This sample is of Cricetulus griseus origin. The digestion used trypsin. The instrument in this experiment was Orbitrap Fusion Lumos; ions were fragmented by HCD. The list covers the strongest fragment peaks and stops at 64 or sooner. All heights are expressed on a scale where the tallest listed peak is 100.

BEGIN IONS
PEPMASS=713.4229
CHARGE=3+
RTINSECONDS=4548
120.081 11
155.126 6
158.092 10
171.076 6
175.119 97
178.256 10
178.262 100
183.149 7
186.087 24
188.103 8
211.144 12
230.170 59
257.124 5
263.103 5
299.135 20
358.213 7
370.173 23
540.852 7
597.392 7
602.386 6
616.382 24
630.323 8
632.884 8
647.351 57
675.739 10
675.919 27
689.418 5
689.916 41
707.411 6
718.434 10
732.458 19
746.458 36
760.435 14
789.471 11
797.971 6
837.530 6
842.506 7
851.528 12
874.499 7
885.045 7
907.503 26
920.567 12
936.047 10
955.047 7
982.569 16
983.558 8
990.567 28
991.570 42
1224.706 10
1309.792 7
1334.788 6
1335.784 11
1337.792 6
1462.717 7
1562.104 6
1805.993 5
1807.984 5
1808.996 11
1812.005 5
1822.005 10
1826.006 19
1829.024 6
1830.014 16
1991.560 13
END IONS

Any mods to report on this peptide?
Yes. What should be reported: acetylation on the N-terminus, a TMT 6/10/11-plex tag on K6 and a TMT 6/10/11-plex tag on K7.

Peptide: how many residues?
Residue count: 14.

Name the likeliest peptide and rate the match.
(+42.01)-AGQAFK(+229.16)K(+229.16)FLPLFDR [99%]

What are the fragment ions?
120.081 is Imm-F; 158.092 is y1-NH3; 171.076 is b2; 175.119 is y1; 183.149 is int LP-CO; 186.087 is int GQ; 211.144 is int LP; 230.170 is tag ion; 257.124 is int GQA; 263.103 is int FD; 299.135 is b3; 358.213 is int FLP; 370.173 is b4; 616.382 is b7²⁺; 630.323 is y5-NH3; 632.884 is y8²⁺; 647.351 is y5; 675.739 is y13³⁺; 689.916 is b8²⁺; 746.458 is b9²⁺; 760.435 is y6; 851.528 is b11²⁺; 874.499 is b6; 885.045 is y10²⁺; 907.503 is y7; 920.567 is y11²⁺; 982.569 is b13²⁺